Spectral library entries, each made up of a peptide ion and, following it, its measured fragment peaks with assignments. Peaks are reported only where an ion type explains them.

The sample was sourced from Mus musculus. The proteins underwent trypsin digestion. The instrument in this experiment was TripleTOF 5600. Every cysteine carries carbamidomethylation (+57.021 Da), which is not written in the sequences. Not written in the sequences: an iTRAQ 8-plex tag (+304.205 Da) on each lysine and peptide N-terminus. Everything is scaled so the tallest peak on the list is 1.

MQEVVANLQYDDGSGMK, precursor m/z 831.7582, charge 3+
136.074[0.201] "imm Y"
305.212[0.153] "whole tag"
436.250[0.522] "b1"
451.314[0.409] "y1"
564.308[0.258] "b2"
582.347[0.136] "y2"
639.380[0.346] "y3"
665.351[0.141] "a3"
693.352[1.000] "b3"
726.405[0.110] "y4"
783.429[0.258] "y5"
792.415[0.156] "b4"
891.492[0.551] "b5"
898.451[0.173] "y6"
962.532[0.494] "b6"
1013.476[0.236] "y7"
1076.582[0.305] "b7"
1176.569[0.220] "y8"
1189.652[0.132] "b8"
1317.697[0.120] "b9"
How sure: confident

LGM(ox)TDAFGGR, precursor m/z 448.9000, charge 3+
158.091[0.494] "y1-NH3"
175.118[0.415] "y1"
215.113[0.161] "y2-NH3"
217.080[0.121] "internal-TD"
272.136[0.319] "y3-NH3"
289.162[0.651] "y3"
305.211[0.271] "whole tag"
390.297[0.120] "a1"
418.296[0.559] "b1"
419.204[0.141] "y4-NH3"
436.228[0.508] "y4"
475.316[1.000] "b2"
507.268[0.818] "y5"
622.292[0.417] "y6"
723.345[0.295] "y7"
How sure: confident

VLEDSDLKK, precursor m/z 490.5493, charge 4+
305.207[0.455] "whole tag"
376.281[0.154] "a1"
404.277[1.000] "b1"
442.309[0.118] "y2(2+)"
451.312[0.392] "y1"
517.359[0.304] "b2"
646.402[0.121] "b3"
963.482[0.086] "b6"
How sure: confident

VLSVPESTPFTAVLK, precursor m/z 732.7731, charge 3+
199.107[0.136] "internal-TP"
217.133[0.332] "internal-PF-CO"
227.103[0.220] "internal-PE"
245.128[0.203] "internal-PF"
305.210[0.177] "whole tag"
328.166[0.448] "internal-TPF-H2O"
346.176[0.181] "internal-TPF"
376.284[0.110] "a1"
404.278[0.694] "b1"
417.212[0.123] "internal-PFTA"
451.316[0.699] "y1"
517.362[0.393] "b2"
564.401[0.718] "y2"
586.385[0.681] "b3-H2O"
604.394[0.669] "b3"
663.467[0.314] "y3"
675.469[0.153] "a4"
685.453[0.692] "b4-H2O"
703.464[1.000] "b4"
734.505[0.218] "y4"
835.552[0.225] "y5"
929.558[0.184] "b6"
998.580[0.139] "b7-H2O"
1016.595[0.098] "b7"
1079.679[0.174] "y7"
1099.634[0.274] "b8-H2O"
1117.637[0.301] "b8"
How sure: confident